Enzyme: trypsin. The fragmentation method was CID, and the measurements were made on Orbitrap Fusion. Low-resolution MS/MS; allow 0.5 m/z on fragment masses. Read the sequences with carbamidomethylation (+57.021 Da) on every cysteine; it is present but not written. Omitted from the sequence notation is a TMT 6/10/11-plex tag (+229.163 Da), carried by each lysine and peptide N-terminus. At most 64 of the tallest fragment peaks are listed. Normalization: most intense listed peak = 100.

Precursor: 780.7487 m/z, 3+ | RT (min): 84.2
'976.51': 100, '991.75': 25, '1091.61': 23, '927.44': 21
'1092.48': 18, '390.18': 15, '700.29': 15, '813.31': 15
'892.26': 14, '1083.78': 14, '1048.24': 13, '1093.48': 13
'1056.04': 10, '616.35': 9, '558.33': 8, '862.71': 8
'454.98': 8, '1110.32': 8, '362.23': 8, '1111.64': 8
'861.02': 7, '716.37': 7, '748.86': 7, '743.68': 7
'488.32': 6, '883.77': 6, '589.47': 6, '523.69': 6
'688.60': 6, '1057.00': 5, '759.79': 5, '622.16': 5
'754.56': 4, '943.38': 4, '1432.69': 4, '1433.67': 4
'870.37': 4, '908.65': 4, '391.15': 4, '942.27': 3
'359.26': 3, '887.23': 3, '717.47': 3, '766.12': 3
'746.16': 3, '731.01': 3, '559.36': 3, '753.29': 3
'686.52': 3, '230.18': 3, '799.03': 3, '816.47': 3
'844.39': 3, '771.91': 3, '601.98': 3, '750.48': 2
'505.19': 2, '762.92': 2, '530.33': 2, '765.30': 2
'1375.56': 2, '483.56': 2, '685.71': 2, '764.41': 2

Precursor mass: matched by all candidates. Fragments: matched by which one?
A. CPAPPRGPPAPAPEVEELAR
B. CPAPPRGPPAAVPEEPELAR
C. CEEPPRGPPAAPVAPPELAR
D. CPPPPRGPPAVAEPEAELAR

A
The number of matched b and y ions is 23 for A, 17 for B, 10 for C and 10 for D.

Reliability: 0.99
Ion assignments: y3 (359.26), y4 (488.32), y6 (716.37), y13 (1375.56), y13++ (688.60), y14 (1432.69), y17++ (892.26), y19++ (976.51), b1 (390.18), b3 (558.33), b6 (908.65), b6++ (454.98), b12++ (700.29), b14++ (813.31), b15++ (862.71), b17++ (991.75), b18++ (1048.24), b19++ (1083.78), a1 (362.23), y18++ or b16++ (927.44), b1 iso1 (391.15), b3 iso1 (559.36), y6 iso1 (717.47), y14 iso1 (1433.67)